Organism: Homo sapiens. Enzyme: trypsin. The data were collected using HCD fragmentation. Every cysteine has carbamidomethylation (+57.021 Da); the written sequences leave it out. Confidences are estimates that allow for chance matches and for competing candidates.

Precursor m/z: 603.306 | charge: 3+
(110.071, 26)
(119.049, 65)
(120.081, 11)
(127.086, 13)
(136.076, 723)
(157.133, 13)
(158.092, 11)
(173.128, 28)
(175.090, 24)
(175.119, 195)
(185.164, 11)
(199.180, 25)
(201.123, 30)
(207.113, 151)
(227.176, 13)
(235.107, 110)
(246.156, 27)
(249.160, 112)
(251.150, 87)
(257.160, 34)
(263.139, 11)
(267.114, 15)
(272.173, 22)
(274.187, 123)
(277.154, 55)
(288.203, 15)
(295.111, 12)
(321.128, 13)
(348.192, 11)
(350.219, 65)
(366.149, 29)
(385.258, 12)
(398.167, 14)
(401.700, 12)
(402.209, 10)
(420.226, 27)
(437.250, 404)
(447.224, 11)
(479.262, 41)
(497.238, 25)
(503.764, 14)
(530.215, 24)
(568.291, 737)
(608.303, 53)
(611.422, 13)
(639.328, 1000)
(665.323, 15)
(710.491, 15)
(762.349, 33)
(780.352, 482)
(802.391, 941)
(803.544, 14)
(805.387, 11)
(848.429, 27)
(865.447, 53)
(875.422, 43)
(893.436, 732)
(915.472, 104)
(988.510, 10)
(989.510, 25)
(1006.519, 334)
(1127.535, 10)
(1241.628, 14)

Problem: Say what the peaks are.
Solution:
175.119 y1 +R
274.187 y2 +V
437.250 y3 +Y
568.291 y4 +M
639.328 y5 +A
802.391 y6 +Y
401.700 y6^2
915.472 y7 +L
251.150 b2 +LH
350.219 b3 +V
479.262 b4 +E
608.303 b5 +E
665.323 b6 +G
780.352 b7 +D
893.436 b8 +I
447.224 b8^2
1006.519 b9 +L
503.764 b9^2
158.092 y1-NH3
257.160 y2-NH3
420.226 y3-NH3
875.422 b8-H2O
988.510 b9-H2O
199.180 internal-IL-CO
207.113 internal-YA-CO
227.176 internal-IL
235.107 internal-YA
249.160 internal-LY-CO
263.139 internal-YV
267.114 internal-MY-CO
277.154 internal-LY
295.111 internal-MY
348.192 internal-LYA
366.149 internal-YAM
110.071 immonium H
136.076 immonium Y

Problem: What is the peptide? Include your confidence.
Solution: LHVEEGDILYAMYVR
Chance of being right: 99%

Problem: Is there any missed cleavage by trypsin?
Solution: Missed sites: 0.

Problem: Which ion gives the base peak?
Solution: m/z 639.328 represents y5, namely the last 5 residues (AMYVR), charge 1+.

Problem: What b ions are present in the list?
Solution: b2, b3, b4, b5, b6, b7, b8 and b9.

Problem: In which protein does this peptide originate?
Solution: Volume-regulated anion channel subunit LRRC8C (LRRC8C, Q8TDW0), residues 250 to 264.